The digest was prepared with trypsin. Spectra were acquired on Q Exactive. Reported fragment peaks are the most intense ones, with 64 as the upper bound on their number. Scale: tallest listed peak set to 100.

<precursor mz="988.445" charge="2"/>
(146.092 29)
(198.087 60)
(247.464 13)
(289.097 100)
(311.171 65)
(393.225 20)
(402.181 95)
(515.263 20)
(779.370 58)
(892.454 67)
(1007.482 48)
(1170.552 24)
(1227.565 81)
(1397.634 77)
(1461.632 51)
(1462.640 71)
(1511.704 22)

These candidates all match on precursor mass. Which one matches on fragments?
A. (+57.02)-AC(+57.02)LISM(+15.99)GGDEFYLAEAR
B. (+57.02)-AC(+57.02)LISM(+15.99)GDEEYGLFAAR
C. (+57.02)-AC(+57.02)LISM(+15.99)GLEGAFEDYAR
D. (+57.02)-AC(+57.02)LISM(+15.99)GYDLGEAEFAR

The answer is (+57.02)-AC(+57.02)LISM(+15.99)GYDLGEAEFAR, option D.

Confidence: 0.85
Labelled peaks:
| m/z | ion |
|---|---|
| 289.097 | b2 |
| 393.225 | y3 |
| 402.181 | b3 |
| 515.263 | b4 |
| 779.370 | y7 |
| 892.454 | y8 |
| 1007.482 | y9 |
| 1170.552 | y10 |
| 1227.565 | y11 |
| 1397.634 | y13-CH4SO |
| 1461.632 | y13 |
| 1462.640 | y13 M+1 |